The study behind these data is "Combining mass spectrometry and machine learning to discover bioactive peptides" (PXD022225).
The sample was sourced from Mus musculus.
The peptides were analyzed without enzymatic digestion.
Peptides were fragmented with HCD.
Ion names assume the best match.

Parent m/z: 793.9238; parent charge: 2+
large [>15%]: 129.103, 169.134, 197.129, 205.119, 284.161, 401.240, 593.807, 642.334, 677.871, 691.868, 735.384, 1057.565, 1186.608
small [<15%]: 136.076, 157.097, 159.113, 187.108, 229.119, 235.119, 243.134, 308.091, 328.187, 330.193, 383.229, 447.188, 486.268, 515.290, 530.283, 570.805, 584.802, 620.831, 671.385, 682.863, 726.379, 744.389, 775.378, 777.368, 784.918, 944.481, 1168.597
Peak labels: {"y4": 401.24, "b13": 1186.61, "int PV": 197.13, "int PV-CO": 169.13, "b15++": 691.87, "b14++": 642.33, "y2": 205.12, "int PVS": 284.16, "b13++": 593.81, "b16++": 735.38, "b12": 1057.57, "a2": 129.10, "b6": 486.27, "b15-H2O++": 682.86, "parent-H2O++": 784.92, "b11": 944.48, "b2": 157.10, "b16-H2O++": 726.38, "y4-H2O": 383.23, "y2-H2O": 187.11, "b13-H2O": 1168.60, "y5": 530.28, "y16++": 744.39, "b8": 671.39, "b13-H2O++": 584.80, "int EI": 243.13}
Matches:
* VGSGGKGKSGEIEPVSV (99%)
Calculated mass: 1585.8312 Da; Error: +1.2 ppm; Matched intensity: 84%; Bonds covered: 10 of 16; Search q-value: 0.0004; Precursor neutral mass: 1585.833 Da